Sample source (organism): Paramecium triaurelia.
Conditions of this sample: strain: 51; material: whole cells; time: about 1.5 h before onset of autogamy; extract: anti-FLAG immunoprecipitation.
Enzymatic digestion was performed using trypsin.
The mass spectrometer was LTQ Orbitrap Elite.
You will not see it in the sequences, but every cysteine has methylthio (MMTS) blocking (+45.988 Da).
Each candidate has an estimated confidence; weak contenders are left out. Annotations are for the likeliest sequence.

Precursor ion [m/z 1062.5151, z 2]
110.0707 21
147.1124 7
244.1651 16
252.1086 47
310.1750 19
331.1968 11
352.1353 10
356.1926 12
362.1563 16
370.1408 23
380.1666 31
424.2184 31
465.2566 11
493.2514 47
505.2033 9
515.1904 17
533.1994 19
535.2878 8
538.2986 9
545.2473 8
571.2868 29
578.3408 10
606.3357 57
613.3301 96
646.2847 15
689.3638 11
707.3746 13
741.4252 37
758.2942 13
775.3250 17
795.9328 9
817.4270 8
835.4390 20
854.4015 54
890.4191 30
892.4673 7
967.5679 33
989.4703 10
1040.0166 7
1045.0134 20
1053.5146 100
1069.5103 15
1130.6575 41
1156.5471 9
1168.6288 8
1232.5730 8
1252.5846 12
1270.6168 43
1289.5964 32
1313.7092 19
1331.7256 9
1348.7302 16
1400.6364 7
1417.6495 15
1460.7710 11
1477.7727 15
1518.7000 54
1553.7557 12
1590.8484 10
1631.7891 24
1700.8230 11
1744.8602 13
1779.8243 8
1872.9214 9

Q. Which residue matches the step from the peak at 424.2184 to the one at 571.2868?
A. Between the peaks lies a gap of 147.0684, matching phenylalanine (F), for which the residue mass is 147.0684.

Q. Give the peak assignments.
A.
1053.5146	precursor-18^2
606.3357	b5
1518.7000	y12
493.2514	b4
252.1086	b2
1270.6168	b11
1289.5964	y10
424.2184	y3
380.1666	b3
571.2868	y4
1631.7891	y13
110.0707	imm. H
835.4390	b7
310.1750	y2
362.1563	b3-18
1069.5103	y8
1417.6495	y11
707.3746	b6
1744.8602	y14
356.1926	int NQL
1553.7557	b13
465.2566	a4
689.3638	b6-18
1700.8230	b14
989.4703	b16^2
578.3408	a5
1872.9214	y15
1232.5730	y9
545.2473	int NPWF
817.4270	b7-18
892.4673	b8
1400.6364	y11-17
147.1124	y1

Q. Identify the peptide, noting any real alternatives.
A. HNQLITQGYTNPWFNYK, confident, 99%

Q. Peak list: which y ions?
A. y1, y2, y3, y4, y8, y9, y10, y11, y12, y13, y14 and y15.

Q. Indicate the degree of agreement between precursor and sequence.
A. Theory gives m/z 1062.5185; the error is then -3.2 ppm.